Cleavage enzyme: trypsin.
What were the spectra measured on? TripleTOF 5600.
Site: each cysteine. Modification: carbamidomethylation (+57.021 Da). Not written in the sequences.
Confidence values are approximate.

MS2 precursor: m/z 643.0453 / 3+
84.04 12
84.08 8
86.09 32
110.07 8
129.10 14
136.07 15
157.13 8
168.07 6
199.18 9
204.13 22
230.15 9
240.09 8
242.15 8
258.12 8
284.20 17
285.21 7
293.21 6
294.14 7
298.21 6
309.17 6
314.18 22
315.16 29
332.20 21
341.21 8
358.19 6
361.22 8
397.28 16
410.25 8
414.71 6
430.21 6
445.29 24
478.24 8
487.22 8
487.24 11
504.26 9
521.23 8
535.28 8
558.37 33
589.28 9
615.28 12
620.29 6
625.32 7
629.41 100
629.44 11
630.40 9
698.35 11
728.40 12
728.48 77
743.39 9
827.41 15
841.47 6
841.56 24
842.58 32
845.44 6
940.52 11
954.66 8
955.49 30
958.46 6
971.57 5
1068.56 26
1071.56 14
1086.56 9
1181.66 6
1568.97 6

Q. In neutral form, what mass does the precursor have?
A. The m/z less the proton mass (1.00728), all multiplied by 3, is 1926.114 Da.

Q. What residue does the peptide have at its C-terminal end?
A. K, lysine.

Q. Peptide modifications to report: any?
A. No, there is none to report.

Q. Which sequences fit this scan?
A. ETKPPYEQLLVALLQGK [99%]

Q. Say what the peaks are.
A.
84.08 → immonium K-NH3
204.13 → y2
230.15 → int. TK
298.21 → int. ALL
314.18 → y3-H2O
315.16 → y3-NH3
332.20 → y3
358.19 → int. PPY
414.71 → b7-NH3++
445.29 → y4
478.24 → b8-H2O++
487.22 → int. PPYE
487.24 → b8++
535.28 → b5-H2O
558.37 → y5
615.28 → int. PPYEQ
629.41 → y6
698.35 → b6-H2O
728.48 → y7
827.41 → b7-H2O
841.56 → y8
845.44 → b7
954.66 → y9
955.49 → b8-H2O
1068.56 → b9-H2O
1086.56 → b9
1181.66 → b10-H2O
1568.97 → y14

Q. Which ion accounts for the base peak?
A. You are looking at y6 at m/z 629.41, which corresponds to the last 6 residues (ALLQGK), charge 1+.

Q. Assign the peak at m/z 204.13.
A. The peak at m/z 204.13 comes from y2, that is, the last 2 residues (GK), charge 1+.

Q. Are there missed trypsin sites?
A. It has none.